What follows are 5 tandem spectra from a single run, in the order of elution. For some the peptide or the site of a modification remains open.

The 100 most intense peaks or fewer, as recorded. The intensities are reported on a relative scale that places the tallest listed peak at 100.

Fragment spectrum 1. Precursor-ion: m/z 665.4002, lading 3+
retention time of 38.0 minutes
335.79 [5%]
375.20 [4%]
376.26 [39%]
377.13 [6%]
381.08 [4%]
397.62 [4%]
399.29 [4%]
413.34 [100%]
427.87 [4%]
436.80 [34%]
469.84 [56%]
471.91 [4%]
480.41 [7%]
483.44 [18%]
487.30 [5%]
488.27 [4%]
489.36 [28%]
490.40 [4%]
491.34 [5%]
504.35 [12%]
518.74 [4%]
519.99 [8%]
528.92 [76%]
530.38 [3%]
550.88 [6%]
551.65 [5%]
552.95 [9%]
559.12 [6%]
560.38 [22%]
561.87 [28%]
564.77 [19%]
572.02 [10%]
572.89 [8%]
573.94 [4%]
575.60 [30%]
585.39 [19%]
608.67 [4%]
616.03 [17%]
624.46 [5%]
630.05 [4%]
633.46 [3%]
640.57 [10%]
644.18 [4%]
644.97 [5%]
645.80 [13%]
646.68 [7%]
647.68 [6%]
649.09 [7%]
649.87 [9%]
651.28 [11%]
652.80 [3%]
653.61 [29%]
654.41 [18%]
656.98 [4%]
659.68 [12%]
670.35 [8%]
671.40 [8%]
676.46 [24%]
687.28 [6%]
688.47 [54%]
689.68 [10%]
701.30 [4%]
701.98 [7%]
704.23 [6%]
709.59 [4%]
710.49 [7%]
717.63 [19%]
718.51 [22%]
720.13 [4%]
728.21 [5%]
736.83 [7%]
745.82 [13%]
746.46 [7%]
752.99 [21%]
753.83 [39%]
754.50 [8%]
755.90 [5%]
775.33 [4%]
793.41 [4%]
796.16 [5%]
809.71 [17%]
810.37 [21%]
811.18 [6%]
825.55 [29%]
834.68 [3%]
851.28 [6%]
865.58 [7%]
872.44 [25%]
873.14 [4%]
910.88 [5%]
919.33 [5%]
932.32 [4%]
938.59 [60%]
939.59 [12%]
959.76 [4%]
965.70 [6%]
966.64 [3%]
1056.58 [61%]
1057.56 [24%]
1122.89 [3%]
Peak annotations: 376.26 y1 | 377.13 y1 iso1 | 413.34 b5(2+) | 469.84 b6(2+) | 480.41 y7(2+) | 487.30 y2-NH3 | 504.35 y2 | 528.92 y8(2+) | 552.95 b8-H2O(2+) | 561.87 b8(2+) | 575.60 y3 | 585.39 y9(2+) | 676.46 y4 | 688.47 b4 | 745.82 b12(2+) | 810.37 b13(2+) | 825.55 b5 | 872.44 y6 | 938.59 b6 | 939.59 b6 iso1 | 1056.58 y8 | 1057.56 y8 iso1
Best candidate: (tmt)-MITIHLPSPVTAQK(tmt)
Estimated probability: 0.99
Modifications: a TMT 6/10/11-plex tag on the N-terminus and a TMT 6/10/11-plex tag on K14
Calculated mass: 1993.1800 Da
Bonds covered: 9 of 13
Precursor neutral mass: 1993.179 Da
Peptide ends: one end was not made by the enzyme

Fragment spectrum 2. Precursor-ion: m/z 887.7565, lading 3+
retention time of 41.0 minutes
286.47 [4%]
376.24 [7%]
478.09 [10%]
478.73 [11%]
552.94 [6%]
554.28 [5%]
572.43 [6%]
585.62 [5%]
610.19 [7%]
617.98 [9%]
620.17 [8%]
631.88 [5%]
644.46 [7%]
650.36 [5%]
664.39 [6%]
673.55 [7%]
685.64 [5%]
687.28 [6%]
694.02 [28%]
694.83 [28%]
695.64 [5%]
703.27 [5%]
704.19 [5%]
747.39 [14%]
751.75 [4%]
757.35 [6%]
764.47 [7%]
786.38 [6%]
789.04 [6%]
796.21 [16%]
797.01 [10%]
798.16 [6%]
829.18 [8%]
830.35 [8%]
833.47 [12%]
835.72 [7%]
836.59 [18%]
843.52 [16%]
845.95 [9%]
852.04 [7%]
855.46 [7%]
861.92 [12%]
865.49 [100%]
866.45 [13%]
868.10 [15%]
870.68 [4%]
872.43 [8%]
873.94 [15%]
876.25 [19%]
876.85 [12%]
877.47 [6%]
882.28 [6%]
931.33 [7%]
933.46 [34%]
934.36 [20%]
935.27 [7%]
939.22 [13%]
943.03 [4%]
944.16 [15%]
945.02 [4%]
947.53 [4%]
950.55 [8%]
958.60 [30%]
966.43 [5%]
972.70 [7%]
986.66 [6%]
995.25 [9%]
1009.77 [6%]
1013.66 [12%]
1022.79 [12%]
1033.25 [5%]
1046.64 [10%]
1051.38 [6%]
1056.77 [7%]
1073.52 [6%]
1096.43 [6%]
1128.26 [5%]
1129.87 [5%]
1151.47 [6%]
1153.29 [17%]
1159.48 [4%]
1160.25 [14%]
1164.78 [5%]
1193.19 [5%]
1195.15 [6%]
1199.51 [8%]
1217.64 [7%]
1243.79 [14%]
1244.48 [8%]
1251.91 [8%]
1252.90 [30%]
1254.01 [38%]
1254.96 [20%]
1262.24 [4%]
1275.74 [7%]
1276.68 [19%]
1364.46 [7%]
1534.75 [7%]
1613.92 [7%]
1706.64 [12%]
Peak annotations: 376.24 y1 | 554.28 b3-H2O | 572.43 b3 | 673.55 b4 | 694.02 y10(2+) | 694.83 b10-H2O(2+) | 747.39 y4 | 796.21 b12(2+) | 836.59 y13-H2O(2+) | 972.70 b6 | 995.25 y15(2+) | 1013.66 b16-H2O(2+) | 1022.79 b16(2+) | 1073.52 b7 | 1275.74 b9 | 1534.75 b11 | 1706.64 b13
Best candidate: (tmt)-DNLTLWTSDMQGDGEEQNK(tmt), carrying a sodium ion in place of a proton (+21.982 Da) at an undetermined site
Estimated probability: 0.40
Other possibilities: another sequence or form, probability 0.60
Precursor neutral mass: 2660.248 Da

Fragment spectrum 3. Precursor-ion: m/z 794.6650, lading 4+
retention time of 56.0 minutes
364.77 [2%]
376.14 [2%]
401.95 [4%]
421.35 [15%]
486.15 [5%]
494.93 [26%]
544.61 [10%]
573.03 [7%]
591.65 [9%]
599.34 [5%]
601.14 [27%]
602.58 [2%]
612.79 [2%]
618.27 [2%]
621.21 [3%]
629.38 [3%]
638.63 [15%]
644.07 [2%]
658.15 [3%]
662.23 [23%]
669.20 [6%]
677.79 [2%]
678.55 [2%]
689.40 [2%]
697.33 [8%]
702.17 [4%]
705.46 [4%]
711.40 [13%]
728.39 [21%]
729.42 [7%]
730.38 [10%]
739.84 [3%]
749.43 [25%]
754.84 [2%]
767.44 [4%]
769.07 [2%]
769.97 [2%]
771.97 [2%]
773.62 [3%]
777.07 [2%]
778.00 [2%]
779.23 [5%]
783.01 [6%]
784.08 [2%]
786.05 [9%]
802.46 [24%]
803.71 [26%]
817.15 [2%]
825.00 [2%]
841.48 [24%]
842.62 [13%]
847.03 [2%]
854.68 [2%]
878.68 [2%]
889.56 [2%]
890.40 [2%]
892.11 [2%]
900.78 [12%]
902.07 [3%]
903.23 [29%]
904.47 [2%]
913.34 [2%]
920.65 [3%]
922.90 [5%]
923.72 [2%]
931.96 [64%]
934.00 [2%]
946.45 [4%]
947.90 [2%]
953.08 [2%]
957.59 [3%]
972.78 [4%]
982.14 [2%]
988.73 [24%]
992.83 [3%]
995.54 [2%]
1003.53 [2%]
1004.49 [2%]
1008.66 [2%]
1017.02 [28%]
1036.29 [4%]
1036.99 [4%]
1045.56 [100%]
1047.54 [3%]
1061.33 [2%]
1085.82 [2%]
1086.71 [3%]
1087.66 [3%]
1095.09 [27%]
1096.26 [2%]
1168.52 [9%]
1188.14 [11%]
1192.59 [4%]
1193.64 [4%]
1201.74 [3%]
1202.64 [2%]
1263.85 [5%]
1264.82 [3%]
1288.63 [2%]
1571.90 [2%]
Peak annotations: 421.35 b7(2+) | 494.93 b8(2+) | 544.61 b9(2+) | 599.34 b5 | 705.46 y7 | 728.39 b6 | 729.42 b6 iso1 | 730.38 y22(3+) | 786.05 y15(2+) | 802.46 y8 | 803.71 b15(2+) | 841.48 b7 | 842.62 b7 iso1 | 900.78 b17(2+) | 903.23 y17(2+) | 988.73 b8 | 1045.56 y10 | 1087.66 b9 | 1168.52 y23(2+) | 1192.59 y11 | 1193.64 y11 iso1 | 1201.74 b11 | 1202.64 b11 iso1
Best candidate: (tmt)-AAGGIELFVGGIGPDGHIAFNEPGSSLVSR plus a sodium ion in place of a proton (+21.982 Da), site not determined
Estimated probability: 0.90
Precursor neutral mass: 3174.631 Da

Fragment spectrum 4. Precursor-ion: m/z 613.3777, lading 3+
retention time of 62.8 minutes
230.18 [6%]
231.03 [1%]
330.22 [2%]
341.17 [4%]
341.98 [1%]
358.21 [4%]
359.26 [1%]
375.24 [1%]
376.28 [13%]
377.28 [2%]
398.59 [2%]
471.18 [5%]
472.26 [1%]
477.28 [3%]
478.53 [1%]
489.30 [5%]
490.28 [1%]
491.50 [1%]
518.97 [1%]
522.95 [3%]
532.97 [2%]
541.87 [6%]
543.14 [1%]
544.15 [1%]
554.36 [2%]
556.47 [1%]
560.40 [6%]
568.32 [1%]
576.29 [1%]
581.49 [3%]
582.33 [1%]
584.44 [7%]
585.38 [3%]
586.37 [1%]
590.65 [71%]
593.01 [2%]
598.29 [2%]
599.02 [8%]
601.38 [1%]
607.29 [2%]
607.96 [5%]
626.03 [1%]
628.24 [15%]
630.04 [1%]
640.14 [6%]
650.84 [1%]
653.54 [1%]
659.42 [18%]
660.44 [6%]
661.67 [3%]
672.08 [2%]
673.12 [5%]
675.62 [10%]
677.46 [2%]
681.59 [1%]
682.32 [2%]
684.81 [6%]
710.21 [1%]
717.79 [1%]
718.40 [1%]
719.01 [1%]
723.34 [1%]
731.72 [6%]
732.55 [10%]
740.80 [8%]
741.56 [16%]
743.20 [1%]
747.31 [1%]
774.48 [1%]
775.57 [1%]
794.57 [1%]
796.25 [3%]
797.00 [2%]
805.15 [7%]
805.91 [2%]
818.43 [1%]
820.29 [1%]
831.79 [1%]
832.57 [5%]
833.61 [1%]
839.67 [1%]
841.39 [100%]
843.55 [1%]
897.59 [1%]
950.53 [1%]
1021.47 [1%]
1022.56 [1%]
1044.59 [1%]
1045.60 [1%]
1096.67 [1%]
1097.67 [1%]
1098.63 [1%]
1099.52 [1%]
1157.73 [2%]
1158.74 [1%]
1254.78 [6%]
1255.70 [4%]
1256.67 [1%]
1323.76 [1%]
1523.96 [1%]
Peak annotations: 358.21 b1 | 359.26 b1 iso1 | 376.28 y1 | 377.28 y1 iso1 | 489.30 y2 | 490.28 y2 iso1 | 522.95 y7(2+) | 560.40 y3 | 581.49 b8-H2O(2+) | 584.44 b3 | 585.38 b3 iso1 | 590.65 b8(2+) | 628.24 y9(2+) | 640.14 b9(2+) | 659.42 y4 | 660.44 y4 iso1 | 675.62 b10(2+) or y10-H2O(2+) | 740.80 y11(2+) | 1254.78 y9 | 1255.70 y9 iso1
Best candidate: (tmt)-QLIPIFTDVALK(tmt) + a sodium ion in place of a proton (+21.982 Da) (site open)
Estimated probability: 0.90
Precursor neutral mass: 1837.111 Da

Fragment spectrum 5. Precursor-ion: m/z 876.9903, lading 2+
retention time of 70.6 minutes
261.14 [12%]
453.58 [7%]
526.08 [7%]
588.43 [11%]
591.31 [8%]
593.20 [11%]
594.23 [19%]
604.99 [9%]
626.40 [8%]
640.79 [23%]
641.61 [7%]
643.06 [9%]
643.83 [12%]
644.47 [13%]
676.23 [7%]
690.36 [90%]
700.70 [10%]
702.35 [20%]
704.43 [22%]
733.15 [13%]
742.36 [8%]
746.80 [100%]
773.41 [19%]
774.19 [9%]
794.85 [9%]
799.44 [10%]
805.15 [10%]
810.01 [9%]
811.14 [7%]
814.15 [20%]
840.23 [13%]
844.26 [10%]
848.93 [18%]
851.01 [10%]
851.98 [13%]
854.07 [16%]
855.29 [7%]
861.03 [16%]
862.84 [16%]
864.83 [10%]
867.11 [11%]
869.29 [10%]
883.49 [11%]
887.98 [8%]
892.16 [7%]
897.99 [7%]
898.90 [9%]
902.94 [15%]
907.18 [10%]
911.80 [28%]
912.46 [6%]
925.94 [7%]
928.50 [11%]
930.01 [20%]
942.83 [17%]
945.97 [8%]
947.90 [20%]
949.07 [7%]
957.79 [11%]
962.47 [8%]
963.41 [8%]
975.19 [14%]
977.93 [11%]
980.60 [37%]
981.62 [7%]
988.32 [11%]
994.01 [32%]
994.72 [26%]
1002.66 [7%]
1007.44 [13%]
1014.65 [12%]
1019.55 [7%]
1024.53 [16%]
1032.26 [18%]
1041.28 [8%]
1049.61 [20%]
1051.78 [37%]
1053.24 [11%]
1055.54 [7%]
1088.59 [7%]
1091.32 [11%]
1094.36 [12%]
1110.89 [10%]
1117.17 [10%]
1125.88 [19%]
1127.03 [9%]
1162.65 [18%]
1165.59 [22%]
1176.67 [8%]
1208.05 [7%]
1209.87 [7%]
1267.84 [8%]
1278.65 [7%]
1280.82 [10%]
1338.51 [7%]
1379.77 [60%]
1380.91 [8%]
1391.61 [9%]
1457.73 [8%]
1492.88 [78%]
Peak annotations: 261.14 y2 | 588.43 y5 | 591.31 b3 | 702.35 y6 | 704.43 b4 | 773.41 y7 | 962.47 b6-H2O | 980.60 b6 | 981.62 b6 iso1 | 1049.61 y9 | 1051.78 b7 | 1162.65 y10 | 1165.59 b8 | 1280.82 b9 | 1379.77 b10 | 1380.91 b10 iso1 | 1492.88 b11
Best candidate: (tmt)-LTFLYLANDVIQN
Estimated probability: 0.99
Modifications: a TMT 6/10/11-plex tag on the N-terminus
Calculated mass: 1751.9661 Da
Bonds covered: 8 of 12
Precursor neutral mass: 1751.966 Da
Peptide ends: one end was not made by the enzyme

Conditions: organism=Homo sapiens. The study evaluates how the choice of heating temperatures affects the sensitivity of the proteome integral solubility alteration (PISA) thermal shift assay. Human cell line lysate was treated with a ligand (here 10 mM NAD) or control, heated at selected temperatures (52 and 54 °C), and the soluble fractions were compared by TMT-based quantitative proteomics. The sample: material: cell line lysate. The peptides result from digestion with trypsin. Instrument: Orbitrap Fusion; fragmentation: CID. Low-resolution MS/MS; allow 0.5 m/z on fragment masses.